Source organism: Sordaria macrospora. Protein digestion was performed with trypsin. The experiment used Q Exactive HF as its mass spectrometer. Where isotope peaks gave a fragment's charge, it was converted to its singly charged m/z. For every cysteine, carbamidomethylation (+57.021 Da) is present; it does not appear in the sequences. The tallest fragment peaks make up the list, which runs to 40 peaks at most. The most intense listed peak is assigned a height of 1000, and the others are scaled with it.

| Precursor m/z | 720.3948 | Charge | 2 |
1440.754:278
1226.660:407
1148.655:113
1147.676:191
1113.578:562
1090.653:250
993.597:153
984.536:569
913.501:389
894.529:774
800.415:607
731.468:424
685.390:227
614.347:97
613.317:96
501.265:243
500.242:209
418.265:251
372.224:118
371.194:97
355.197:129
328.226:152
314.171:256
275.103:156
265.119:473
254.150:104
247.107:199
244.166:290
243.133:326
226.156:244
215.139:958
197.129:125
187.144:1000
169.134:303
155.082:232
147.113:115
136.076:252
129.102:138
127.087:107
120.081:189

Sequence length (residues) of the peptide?
A total of 13 residues.

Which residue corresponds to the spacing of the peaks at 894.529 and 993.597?
A difference of 99.068 is observed; it matches valine (V), residue mass 99.068.

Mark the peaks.
* 147.113 = y1
* 418.265 = y4
* 731.468 = y7
* 894.529 = y8
* 993.597 = y9
* 1090.653 = y10
* 1147.676 = y11
* 129.102 = y1-18
* 275.103 = b2-18
* 265.119 = a2
* 254.150 = internal-GPV
* 136.076 = imm. Y

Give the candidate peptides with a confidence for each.
1) EYGPVYSLILGTK, confident